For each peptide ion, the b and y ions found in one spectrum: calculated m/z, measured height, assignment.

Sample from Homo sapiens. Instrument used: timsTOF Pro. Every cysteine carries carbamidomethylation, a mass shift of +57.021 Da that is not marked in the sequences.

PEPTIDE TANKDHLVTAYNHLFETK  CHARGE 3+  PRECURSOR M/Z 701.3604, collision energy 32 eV
248.160 37 y2
334.162 42 b6 2+
377.203 56 y3
387.711 100 y6 2+
390.704 90 b7 2+
440.238 86 b8 2+
490.762 53 b9 2+
524.271 83 y4
526.264 85 y8 2+
526.280 74 b10 2+
561.783 58 y9 2+
607.812 63 b11 2+
612.306 72 y10 2+
637.356 38 y5
664.833 95 b12 2+
667.316 23 b6
718.383 80 y12 2+
733.363 93 b13 2+
774.414 58 y6
780.400 37 b7
786.912 62 y13 2+
844.426 10 y14 2+
863.439 24 b15 2+
879.468 71 b8
888.457 12 y7
908.473 83 y15 2+
927.960 64 b16 2+
965.495 55 y16 2+
978.484 27 b17 2+
1051.521 45 y8
1051.553 33 b10
1122.558 28 y9
1214.616 73 b11
1223.605 12 y10
1328.659 24 b12
1435.758 57 y12

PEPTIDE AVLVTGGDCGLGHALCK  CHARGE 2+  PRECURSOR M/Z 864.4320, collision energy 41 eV
284.197 57 b3
307.143 74 y2
383.265 23 b4
420.228 56 y3
484.313 42 b5
491.265 100 y4
541.334 20 b6
598.356 9 b7
628.324 40 y5
685.345 43 y6
713.383 57 b8
855.451 60 y8
873.413 60 b9
1015.481 43 y9
1043.519 9 b11
1130.508 19 y10
1187.530 11 y11
1244.551 67 y12
1308.636 11 b14
1345.599 39 y13
1444.667 70 y14
1557.751 9 y15

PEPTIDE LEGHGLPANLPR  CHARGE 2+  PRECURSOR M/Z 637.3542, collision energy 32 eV
243.134 24 b2
385.256 19 y3
437.214 15 b4
494.236 32 b5
499.299 29 y4
570.336 9 y5
607.320 30 b6
667.389 100 y6
780.473 10 y7
837.494 40 y8
889.453 15 b9
974.553 18 y9
1002.537 14 b10
1031.574 15 y10
1160.617 9 y11

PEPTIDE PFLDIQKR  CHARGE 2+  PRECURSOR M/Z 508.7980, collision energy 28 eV
245.128 39 b2
431.272 23 y3
473.239 31 b4
544.357 62 y4
586.324 36 b5
659.383 62 y5
772.468 100 y6
842.477 14 b7
919.536 80 y7

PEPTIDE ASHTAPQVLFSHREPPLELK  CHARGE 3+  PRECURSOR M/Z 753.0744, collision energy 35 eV
296.135 100 b3
397.183 83 b4
468.220 53 b5
696.429 88 y6
878.450 29 b16 2+
895.502 67 y15 2+
931.020 92 y16 2+
981.544 89 y17 2+
981.573 44 y8
1056.055 57 b19 2+
1205.664 29 y10
1352.732 44 y11
1561.787 40 b14

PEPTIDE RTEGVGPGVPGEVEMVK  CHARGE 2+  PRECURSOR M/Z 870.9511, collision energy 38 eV
246.181 31 y2
377.222 100 y3
387.199 69 b3
444.220 75 b4
853.453 89 b9
888.450 32 y8
1007.527 48 b11
1044.539 42 y10
1235.638 48 b13
1297.682 14 y13
1354.703 35 y14
1364.680 42 b14
1495.721 77 b15
1594.789 15 b16

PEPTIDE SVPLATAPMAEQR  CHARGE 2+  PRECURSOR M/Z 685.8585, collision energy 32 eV
284.160 17 b3
397.245 37 b4
432.220 17 y3
468.282 12 b5
503.257 30 y4
569.329 41 b6
634.298 15 y5
640.366 33 b7
731.350 100 y6
802.388 41 y7
868.460 14 b9
903.435 56 y8
939.497 14 b10
974.472 58 y9
1087.556 12 y10
1184.609 32 y11

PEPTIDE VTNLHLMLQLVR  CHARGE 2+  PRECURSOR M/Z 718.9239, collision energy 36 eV
274.187 51 y2
315.166 100 b3
387.271 34 y3
428.250 15 b4
515.330 34 y4
565.309 30 b5
628.414 15 y5
678.393 38 b6
759.455 24 y6
809.434 6 b7
872.539 25 y7
1009.598 11 y8
1122.682 6 y9
1236.724 32 y10
1337.772 34 y11

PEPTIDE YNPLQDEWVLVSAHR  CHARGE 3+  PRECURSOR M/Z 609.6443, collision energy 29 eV
278.114 100 b2
285.161 69 y5 2+
312.178 69 y2
383.215 55 y3
470.247 81 y4
569.315 71 y5
670.341 35 y11 2+
682.399 93 y6
726.883 96 y12 2+
775.410 67 y13 2+
781.468 59 y7
832.431 69 y14 2+
860.378 63 b7
967.547 12 y8
1046.458 12 b8
1096.590 40 y9
1339.675 48 y11
1452.759 31 y12